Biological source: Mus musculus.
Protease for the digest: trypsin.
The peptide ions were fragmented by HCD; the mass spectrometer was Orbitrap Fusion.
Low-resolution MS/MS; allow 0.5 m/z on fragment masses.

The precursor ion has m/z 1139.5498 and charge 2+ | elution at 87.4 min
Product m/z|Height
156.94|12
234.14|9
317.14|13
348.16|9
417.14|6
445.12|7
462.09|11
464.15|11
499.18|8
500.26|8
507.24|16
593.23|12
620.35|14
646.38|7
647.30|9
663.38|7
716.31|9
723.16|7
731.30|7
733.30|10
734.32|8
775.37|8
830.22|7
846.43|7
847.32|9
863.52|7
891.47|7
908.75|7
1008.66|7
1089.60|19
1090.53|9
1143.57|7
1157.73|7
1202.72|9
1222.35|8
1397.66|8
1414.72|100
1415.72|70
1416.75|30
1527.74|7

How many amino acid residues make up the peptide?
It contains 21 residues.

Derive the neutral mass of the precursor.
The neutral mass is 2277.085 Da, from (m/z − 1.00728) × 2.

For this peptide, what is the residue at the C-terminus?
That is lysine (K).

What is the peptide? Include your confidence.
MANFEASLPDINNLQISEGSK
Confidence: confident
Other contenders: nothing close

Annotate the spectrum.
y13 1414.72; y13 isotope 1415.72; y10 1089.60; y5 507.24; y6 620.35; b3 317.14; b5 593.23; b4 464.15; b7-H2O 733.30; y10 isotope 1090.53; b8-NH3 847.32; y11 1202.72; y2 234.14; b6-NH3 647.30; y13-NH3 1397.66; b8-H2O 846.43; b6-H2O 646.38; y7-NH3 731.30; y14 1527.74